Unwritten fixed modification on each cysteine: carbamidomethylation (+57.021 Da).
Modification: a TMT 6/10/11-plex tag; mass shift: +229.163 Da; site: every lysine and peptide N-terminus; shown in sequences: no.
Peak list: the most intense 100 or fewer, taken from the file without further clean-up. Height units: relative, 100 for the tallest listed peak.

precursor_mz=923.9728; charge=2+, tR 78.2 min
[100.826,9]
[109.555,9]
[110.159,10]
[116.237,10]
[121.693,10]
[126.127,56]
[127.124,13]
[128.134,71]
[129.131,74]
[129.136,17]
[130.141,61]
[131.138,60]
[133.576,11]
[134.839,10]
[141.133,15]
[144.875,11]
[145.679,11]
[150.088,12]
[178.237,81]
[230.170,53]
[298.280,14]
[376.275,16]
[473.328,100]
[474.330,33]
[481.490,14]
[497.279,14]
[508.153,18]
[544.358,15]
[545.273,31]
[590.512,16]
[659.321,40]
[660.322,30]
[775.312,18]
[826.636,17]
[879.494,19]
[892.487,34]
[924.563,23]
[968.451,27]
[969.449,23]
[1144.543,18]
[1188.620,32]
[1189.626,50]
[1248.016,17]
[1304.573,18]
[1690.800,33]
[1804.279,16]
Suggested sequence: EGENPPDGFMAPK (99%)
Formula: C76[13C]8H129N17[15N]2O25S; Calculated mass: 1845.9337 Da; Cleavages seen: 6 of 12; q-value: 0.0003; Measured neutral mass: 1845.931 Da
Matched peaks: 376.28 is y_1 | 473.33 is y_2 | 544.36 is y_3 | 879.49 is y_6 | 1188.62 is y_9 | 545.27 is b_3 | 659.32 is b_4 | 968.45 is b_7 | 230.17 is cleaved tag | 126.13 is reporter | 127.12 is reporter | 128.13 is reporter | 129.13 is reporter | 129.14 is reporter | 130.14 is reporter | 131.14 is reporter | 474.33 is y_2 isotope | 660.32 is b_4 isotope | 969.45 is b_7 isotope

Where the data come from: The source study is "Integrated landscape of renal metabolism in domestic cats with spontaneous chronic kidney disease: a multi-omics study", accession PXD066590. The sample derives from Felis catus. The sample: material: kidney cortex. The proteins were cleaved with trypsin. MS used: Orbitrap Fusion Lumos.